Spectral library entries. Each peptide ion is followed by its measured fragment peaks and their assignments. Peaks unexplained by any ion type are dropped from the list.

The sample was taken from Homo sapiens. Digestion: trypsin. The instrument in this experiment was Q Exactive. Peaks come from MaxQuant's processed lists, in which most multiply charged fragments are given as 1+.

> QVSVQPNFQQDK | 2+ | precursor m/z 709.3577
228.134 = 47 b2
298.139 = 44 b3-NH3
315.166 = 35 b3
397.206 = 169 b4-NH3
414.235 = 21 b4
438.714 = 82 y7^2
493.737 = 91 y8-H2O^2
518.258 = 29 y4
665.326 = 20 y5
700.845 = 27 prec-NH3^2
730.320 = 24 int(PNFQQD)
859.399 = 34 y7-NH3
876.422 = 999 y7
987.455 = 138 y8-NH3
1004.482 = 91 y8
Reliability: 0.99

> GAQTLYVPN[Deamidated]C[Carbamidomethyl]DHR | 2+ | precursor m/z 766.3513
129.065 = 82 b2
136.075 = 595 immonium Y
175.118 = 296 y1
213.088 = 83 int(PN[Deamidated])
257.124 = 103 b3
312.177 = 999 y2
340.160 = 371 b4-H2O
358.171 = 272 b4
453.245 = 120 b5-H2O
471.257 = 104 b5
587.230 = 441 y4
702.259 = 177 y5
781.297 = 110 y6-H2O
799.311 = 958 y6
898.370 = 170 y7
1061.440 = 857 y8
Reliability: 0.99

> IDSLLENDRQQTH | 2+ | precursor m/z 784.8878
110.071 = 531 immonium H
156.076 = 999 y1
201.123 = 218 a2
229.118 = 323 b2
257.123 = 281 y2
298.138 = 238 b3-H2O
316.150 = 573 b3
368.150 = 60 y3-NH3
401.239 = 92 a4
411.222 = 116 b4-H2O
429.236 = 62 b4
570.773 = 103 y9^2
669.336 = 89 y5
728.336 = 87 y12^2
776.367 = 82 prec-NH3^2
898.409 = 200 y7
1027.454 = 334 y8
1140.536 = 245 y9
1312.660 = 82 b11
1340.651 = 356 y11
Reliability: 0.99

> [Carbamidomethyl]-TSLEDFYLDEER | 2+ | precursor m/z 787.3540
120.081 = 450 immonium F
131.081 = 593 a1
136.075 = 117 immonium Y
173.128 = 71 int(SL-CO)
175.119 = 388 y1
201.123 = 65 int(SL)
218.113 = 507 a2
228.098 = 999 b2-H2O
246.108 = 774 b2
304.162 = 310 y2
341.181 = 108 b3-H2O
358.162 = 94 int(LED)
433.203 = 484 y3
488.232 = 81 b4
548.229 = 126 y4
585.246 = 65 b5-H2O
603.258 = 97 b5
661.314 = 291 y5
824.376 = 512 y6
971.444 = 610 y7
1086.474 = 767 y8
1215.512 = 956 y9
1328.601 = 871 y10
1415.641 = 282 y11
Reliability: 0.85